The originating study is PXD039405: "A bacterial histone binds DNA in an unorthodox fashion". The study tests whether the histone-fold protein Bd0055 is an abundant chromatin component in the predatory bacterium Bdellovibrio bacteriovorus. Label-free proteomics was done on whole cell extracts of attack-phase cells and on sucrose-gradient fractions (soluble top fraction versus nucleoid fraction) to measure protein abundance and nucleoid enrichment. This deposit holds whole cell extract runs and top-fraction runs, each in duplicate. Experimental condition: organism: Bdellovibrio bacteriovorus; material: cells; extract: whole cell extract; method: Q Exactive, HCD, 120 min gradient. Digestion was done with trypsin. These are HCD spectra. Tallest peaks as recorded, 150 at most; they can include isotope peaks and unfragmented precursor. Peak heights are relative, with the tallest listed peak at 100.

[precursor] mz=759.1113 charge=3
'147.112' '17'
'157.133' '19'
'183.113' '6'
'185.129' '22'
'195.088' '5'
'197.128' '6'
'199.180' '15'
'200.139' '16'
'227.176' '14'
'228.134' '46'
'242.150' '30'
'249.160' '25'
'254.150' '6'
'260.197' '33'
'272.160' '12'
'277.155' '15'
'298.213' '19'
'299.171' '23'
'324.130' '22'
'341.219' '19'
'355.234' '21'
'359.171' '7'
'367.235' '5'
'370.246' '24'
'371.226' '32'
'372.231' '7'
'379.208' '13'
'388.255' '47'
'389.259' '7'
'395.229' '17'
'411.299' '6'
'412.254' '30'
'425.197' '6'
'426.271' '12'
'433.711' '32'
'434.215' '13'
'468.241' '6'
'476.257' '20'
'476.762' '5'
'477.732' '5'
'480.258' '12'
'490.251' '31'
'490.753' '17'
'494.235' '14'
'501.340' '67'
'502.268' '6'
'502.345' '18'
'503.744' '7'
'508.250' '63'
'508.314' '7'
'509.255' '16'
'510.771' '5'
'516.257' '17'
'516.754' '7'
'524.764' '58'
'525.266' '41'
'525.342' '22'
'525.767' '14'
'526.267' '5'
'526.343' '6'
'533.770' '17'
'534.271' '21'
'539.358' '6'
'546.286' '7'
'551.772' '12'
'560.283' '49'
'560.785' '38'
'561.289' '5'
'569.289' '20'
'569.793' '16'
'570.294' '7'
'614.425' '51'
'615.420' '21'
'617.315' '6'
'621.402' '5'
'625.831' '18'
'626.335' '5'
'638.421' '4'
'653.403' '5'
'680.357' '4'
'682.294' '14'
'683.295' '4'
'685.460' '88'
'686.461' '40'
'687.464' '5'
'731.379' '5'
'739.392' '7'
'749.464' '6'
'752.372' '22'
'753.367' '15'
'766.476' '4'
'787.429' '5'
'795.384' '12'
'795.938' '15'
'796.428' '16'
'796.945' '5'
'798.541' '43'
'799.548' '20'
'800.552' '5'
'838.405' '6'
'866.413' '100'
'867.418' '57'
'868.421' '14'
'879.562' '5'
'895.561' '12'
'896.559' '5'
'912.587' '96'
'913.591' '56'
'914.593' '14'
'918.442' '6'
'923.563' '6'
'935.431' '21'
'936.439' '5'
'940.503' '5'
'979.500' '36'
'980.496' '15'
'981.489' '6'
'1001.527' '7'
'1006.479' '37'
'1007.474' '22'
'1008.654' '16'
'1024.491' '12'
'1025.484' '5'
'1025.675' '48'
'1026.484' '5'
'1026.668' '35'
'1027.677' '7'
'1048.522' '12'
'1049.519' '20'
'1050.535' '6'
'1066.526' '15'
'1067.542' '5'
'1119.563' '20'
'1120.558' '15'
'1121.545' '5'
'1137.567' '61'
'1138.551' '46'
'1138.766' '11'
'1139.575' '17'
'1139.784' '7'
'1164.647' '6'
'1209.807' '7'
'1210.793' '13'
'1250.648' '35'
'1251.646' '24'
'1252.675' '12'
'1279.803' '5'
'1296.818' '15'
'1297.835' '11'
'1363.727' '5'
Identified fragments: 147.112 [y1 +K]; 260.197 [y2 +L]; 388.255 [y3 +Q]; 501.340 [y4 +I]; 614.425 [y5 +I]; 685.460 [y6 +A]; 798.541 [y7 +L]; 912.587 [y8 +N]; 1025.675 [y9 +L]; 1138.766 [y10 +L]; 1296.818 [y12 +SA]; 185.129 [b2 +AI]; 242.150 [b3 +G]; 379.208 [b4 +H]; 508.250 [b5 +E]; 752.372 [b7 +PF]; 866.413 [b8 +N]; 433.711 [b8^2+]; 979.500 [b9 +I]; 490.251 [b9^2+]; 1066.526 [b10 +S]; 533.770 [b10^2+]; 1137.567 [b11 +A]; 569.289 [b11^2+]; 1250.648 [b12 +L]; 625.831 [b12^2+]; 1363.727 [b13 +L]; 739.392 [b14^2+ +N]; 795.938 [b15^2+ +L]; 370.246 [y3-18]; 371.226 [y3-17]; 895.561 [y8-17]; 1008.654 [y9-17]; 1279.803 [y12-17]; 425.197 [b8-17^2+]; 1048.522 [b10-18]; 524.764 [b10-18^2+]; 1119.563 [b11-18]; 560.283 [b11-18^2+]; 617.315 [b12-17^2+]; 787.429 [b15-17^2+]; 157.133 [a2]; 480.258 [a5]; 195.088 [internal GH]; 199.180 [internal LL-28]; 200.139 [internal NI-28]; 227.176 [internal LL]; 228.134 [internal NI]; 254.150 [internal ISA-18]; 272.160 [internal ISA]; 298.213 [internal ALL]; 299.171 [internal NLA]; 324.130 [internal GHE]; 341.219 [internal LLN]; 355.234 [internal IIQ]; 359.171 [internal PFN]; 411.299 [internal LAII]; 412.254 [internal ALLN]; 426.271 [internal AIIQ]; 372.231 [y3-17 M+1]; 389.259 [y3 M+1]; 434.215 [b8^2+ M+1]; 490.753 [b9^2+ M+1]; 502.345 [y4 M+1]; 509.255 [b5 M+1]; 525.266 [b10-18^2+ M+1]; 525.767 [b10-18^2+ M+2]; 526.267 [b10-18^2+ M+3]; 534.271 [b10^2+ M+1]; 560.785 [b11-18^2+ M+1]; 561.289 [b11-18^2+ M+2]; 569.793 [b11^2+ M+1]; 570.294 [b11^2+ M+2]; 626.335 [b12^2+ M+1]; 686.461 [y6 M+1]; 687.464 [y6 M+2]; 799.548 [y7 M+1]; 800.552 [y7 M+2]; 867.418 [b8 M+1]; 868.421 [b8 M+2]; 896.559 [y8-17 M+1]; 913.591 [y8 M+1]; 914.593 [y8 M+2]; 980.496 [b9 M+1]; 1120.558 [b11-18 M+1]; 1251.646 [b12 M+1]
Proposed peptides:
1) AIGHEPFNISALLNLAIIQLK, 99%
Modified residues: none
Calculated mass: 2274.3100 Da
Matched intensity: 75%
Backbone bonds with an ion: 18 of 20
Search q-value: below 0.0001
Organism: Bdellovibrio bacteriovorus
Neutral mass: 2274.312 Da
Order not shown by the fragments: A1-I2, P6-F7